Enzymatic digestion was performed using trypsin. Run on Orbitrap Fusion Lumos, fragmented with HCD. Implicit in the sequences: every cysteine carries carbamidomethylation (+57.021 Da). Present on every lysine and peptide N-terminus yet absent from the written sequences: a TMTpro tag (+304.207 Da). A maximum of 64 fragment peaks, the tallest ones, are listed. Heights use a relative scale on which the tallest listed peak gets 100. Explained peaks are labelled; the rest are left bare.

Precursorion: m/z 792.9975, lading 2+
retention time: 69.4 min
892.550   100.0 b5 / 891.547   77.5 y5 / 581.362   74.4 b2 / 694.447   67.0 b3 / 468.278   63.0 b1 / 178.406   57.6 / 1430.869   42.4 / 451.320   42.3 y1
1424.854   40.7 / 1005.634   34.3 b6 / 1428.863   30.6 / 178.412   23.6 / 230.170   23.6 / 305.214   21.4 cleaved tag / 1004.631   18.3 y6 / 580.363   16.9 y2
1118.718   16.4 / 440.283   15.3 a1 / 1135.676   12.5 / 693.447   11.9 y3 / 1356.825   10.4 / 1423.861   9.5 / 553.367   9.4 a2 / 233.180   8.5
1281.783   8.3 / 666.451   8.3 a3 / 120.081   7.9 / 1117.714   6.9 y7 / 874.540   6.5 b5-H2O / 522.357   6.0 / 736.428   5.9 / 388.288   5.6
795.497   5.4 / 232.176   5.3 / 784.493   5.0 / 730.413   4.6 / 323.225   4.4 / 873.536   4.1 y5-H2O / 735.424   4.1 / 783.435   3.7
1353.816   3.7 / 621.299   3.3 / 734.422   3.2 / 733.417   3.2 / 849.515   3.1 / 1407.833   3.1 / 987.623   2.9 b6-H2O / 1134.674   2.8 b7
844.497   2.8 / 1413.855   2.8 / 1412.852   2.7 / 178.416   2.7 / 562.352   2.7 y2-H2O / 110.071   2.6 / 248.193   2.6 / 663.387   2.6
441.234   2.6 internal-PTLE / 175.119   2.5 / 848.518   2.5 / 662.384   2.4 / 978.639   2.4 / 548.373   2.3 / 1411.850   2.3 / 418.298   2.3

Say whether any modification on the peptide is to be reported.
Negative.

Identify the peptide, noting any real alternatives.
YILPTLEK
P(correct): 99%
Alternatives: nothing close

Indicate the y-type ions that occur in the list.
y1, y2, y3, y5, y6 and y7.

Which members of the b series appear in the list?
b1, b2, b3, b5, b6 and b7.

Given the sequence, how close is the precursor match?
We calculate m/z 792.9965, so the error is +1.3 ppm.

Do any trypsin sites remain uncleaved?
No missed sites.